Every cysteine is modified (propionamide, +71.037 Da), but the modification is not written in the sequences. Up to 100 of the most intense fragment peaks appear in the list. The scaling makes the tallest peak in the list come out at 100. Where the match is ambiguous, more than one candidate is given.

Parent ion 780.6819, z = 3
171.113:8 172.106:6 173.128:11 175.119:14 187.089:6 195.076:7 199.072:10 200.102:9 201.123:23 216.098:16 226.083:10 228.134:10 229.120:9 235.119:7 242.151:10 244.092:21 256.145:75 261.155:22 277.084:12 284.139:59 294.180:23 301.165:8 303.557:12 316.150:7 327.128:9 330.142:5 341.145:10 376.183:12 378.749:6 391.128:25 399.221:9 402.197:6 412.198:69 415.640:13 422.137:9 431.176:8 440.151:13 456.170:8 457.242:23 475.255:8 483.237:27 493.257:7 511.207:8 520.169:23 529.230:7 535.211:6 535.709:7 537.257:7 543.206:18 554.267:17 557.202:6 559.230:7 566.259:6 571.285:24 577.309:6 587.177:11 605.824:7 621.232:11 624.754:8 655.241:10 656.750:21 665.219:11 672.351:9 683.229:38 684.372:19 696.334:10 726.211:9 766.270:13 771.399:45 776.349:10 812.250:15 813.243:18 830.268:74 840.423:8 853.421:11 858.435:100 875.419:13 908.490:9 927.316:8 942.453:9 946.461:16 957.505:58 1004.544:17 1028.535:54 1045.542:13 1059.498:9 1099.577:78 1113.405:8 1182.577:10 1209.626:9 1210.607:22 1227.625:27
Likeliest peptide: NEM[Oxidation]EYM[Oxidation]PWQAAVSSLNYFK
Match probability: 99%
Competing matches: none
PTMs: oxidation on M3 and oxidation on M6; Molecular formula: C105H150N24O33S2; Calculated monoisotopic mass: 2339.0239 Da; Error: +0.0 ppm; Share of listed intensity explained: 71%; Bond coverage: 16 of 18; Order taken from the database: N1-E2, F18-K19
Peak labels:
  171.113 internal-AV
  172.106 internal-QA-28
  173.128 internal-SL-28
  200.102 internal-QA
  201.123 internal-SL
  216.098 a2
  226.083 b2-18
  228.134 internal-LN
  242.151 internal-AAV
  244.092 b2
  256.145 internal-PW-28
  277.084 internal-EM[Oxidation]
  284.139 internal-PW
  294.180 y2
  327.128 b3-64
  391.128 b3
  402.197 internal-SSLN
  412.198 internal-PWQ
  431.176 internal-M[Oxidation]PW
  456.170 b4-64
  457.242 y3
  483.237 internal-PWQA
  520.169 b4
  554.267 y4-17
  559.230 internal-M[Oxidation]PWQ
  571.285 y4
  655.241 a5
  665.219 b5-18
  683.229 b5
  684.372 y5
  766.270 b6-64
  771.399 y6
  812.250 b6-18
  813.243 b6-17
  830.268 b6
  840.423 y7-18
  858.435 y7
  927.316 b7
  957.505 y8
  1028.535 y9
  1099.577 y10
  1113.405 b8
  1209.626 y11-18
  1210.607 y11-17
  1227.625 y11

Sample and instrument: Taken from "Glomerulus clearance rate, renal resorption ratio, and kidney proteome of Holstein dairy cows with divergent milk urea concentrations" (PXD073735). Organism of origin: Bos taurus. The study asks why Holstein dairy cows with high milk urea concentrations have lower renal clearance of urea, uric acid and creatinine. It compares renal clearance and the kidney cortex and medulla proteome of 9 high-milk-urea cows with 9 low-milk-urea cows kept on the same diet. Experimental condition: strain: German Holstein; material: kidney cortex and medulla; medium: total mixed ration, 15% crude protein. Proteolytic enzyme: trypsin. Data acquired on Q Exactive HF.